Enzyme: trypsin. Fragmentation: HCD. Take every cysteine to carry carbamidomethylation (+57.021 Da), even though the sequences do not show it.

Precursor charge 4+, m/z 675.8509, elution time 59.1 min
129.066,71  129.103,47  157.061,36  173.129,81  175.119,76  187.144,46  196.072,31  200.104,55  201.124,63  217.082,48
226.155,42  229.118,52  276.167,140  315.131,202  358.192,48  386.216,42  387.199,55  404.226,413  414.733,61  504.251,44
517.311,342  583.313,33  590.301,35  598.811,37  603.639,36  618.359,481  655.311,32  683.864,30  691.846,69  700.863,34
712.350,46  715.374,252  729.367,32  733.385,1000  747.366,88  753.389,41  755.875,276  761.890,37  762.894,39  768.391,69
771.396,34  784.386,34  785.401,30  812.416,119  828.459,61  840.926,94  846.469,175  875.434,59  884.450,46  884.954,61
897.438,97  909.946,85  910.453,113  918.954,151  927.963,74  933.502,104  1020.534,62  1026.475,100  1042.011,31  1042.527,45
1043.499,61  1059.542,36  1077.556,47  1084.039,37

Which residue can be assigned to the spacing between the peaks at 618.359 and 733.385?
The distance between the peaks is 115.026, which fits the residue mass of aspartate (D), 115.027.

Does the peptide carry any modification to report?
No modification to report.

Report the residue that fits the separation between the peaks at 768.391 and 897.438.
The step is 129.047; glutamate (E) has residue mass 129.043 and matches it.

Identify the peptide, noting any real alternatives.
AGADPKDLEEKVEQLGSSLDTLQTR, 0.99

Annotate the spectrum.
175.119 y1 +R, 276.167 y2 +T, 404.226 y3 +Q, 517.311 y4 +L, 618.359 y5 +T, 733.385 y6 +D, 846.469 y7 +L, 933.502 y8 +S, 1020.534 y9 +S, 1077.556 y10 +G, 129.066 b2 +AG, 200.104 b3 +A, 315.131 b4 +D, 655.311 b7 +PKD, 768.391 b8 +L, 897.438 b9 +E, 1026.475 b10 +E, 691.846 b13++ +KVE, 755.875 b14++ +Q, 504.251 b14+++, 812.416 b15++ +L, 840.926 b16++ +G, 884.450 b17++ +S, 927.963 b18++ +S, 1042.011 b20++ +LD, 386.216 y3-H2O, 387.199 y3-NH3, 715.374 y6-H2O, 358.192 y6-H2O++, 828.459 y7-H2O, 414.733 y7-H2O++, 1059.542 y10-H2O, 747.366 b14-NH3++, 875.434 b17-H2O++, 918.954 b18-H2O++, 173.129 int. SL-CO, 201.124 int. SL, 217.082 int. DT, 226.155 int. PK, 229.118 int. DL, 583.313 int. PKDLE, 712.350 int. PKDLEE, 884.954 b17++ 13C

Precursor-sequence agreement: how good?
The error is +4.9 ppm, given a calculated m/z of 675.8476.

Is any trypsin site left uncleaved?
The chain stayed uncut after K6 and K11, which makes 2.

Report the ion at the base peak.
m/z 733.385 is y6: the last 6 residues (DTLQTR), charge 1+.